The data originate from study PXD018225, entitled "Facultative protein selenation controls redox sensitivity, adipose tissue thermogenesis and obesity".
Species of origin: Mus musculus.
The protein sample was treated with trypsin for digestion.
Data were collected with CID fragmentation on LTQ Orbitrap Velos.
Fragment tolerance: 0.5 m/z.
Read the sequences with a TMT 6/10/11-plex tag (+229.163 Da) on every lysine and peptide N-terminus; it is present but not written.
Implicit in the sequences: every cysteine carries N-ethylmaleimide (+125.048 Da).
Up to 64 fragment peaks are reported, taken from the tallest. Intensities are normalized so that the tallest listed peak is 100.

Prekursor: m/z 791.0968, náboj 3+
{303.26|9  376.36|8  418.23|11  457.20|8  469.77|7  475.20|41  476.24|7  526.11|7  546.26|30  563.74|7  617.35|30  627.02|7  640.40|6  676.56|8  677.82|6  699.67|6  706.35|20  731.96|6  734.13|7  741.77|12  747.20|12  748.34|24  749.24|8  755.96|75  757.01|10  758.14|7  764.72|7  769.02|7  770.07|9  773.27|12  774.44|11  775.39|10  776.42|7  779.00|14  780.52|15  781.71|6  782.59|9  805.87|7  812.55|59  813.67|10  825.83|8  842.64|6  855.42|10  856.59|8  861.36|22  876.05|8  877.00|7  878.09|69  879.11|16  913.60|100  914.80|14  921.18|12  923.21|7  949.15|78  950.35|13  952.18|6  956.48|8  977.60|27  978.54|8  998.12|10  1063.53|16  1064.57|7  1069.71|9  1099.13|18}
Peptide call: ALLLTNTLGCGVLMAAGDGAR (99%)
Mods: only the fixed ones; Precursor error: +3.5 ppm; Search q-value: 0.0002; Protein match: Mpv17-like protein 2 (Mpv17l2, Q8VIK2); Location: 24-44; Protein's organism: Mus musculus; Measured neutral mass: 2370.269 Da
Assignments:
m/z 303.26: y3
m/z 418.23: y4
m/z 457.20: y5-H2O
m/z 475.20: y5
m/z 476.24: y5 M+1
m/z 546.26: y6
m/z 617.35: y7
m/z 640.40: b4
m/z 677.82: b10²⁺
m/z 706.35: b11²⁺
m/z 748.34: y8
m/z 749.24: y8 M+1
m/z 755.96: b12²⁺
m/z 812.55: b13²⁺
m/z 855.42: b6
m/z 861.36: y9
m/z 878.09: b14²⁺
m/z 913.60: b15²⁺
m/z 923.21: y18²⁺
m/z 949.15: b16²⁺
m/z 956.48: b7
m/z 977.60: b17²⁺
m/z 1063.53: b19²⁺
m/z 1069.71: b8
m/z 1099.13: b20²⁺